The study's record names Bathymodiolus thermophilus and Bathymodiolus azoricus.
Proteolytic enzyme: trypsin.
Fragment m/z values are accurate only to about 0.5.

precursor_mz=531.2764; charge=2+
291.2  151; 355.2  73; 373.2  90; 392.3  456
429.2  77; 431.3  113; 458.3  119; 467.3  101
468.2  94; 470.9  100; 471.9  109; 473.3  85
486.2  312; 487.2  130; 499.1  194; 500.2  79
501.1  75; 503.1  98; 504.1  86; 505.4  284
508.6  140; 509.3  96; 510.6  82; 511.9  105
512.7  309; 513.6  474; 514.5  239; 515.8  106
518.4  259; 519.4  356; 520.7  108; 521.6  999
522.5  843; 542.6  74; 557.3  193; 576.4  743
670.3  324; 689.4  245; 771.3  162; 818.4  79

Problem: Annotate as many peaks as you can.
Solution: 291.2 y3, 392.3 y4, 505.4 y5, 576.4 y6, 689.4 y7, 818.4 y8, 467.3 y9^2+, 373.2 b4, 486.2 b5, 557.3 b6, 670.3 b7, 771.3 b8, 355.2 b4-H2O, 458.3 a5 or y9-H2O^2+, 487.2 b5 iso1

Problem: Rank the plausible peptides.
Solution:
* AGDEIAITSGK - 99%

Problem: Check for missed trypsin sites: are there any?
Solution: Zero.

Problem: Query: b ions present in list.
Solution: b4, b5, b6, b7 and b8.

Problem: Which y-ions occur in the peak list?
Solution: y3, y4, y5, y6, y7, y8 and y9.

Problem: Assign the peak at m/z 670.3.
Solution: Assignment for m/z 670.3: b7, i.e. the first 7 residues (AGDEIAI), charge 1+.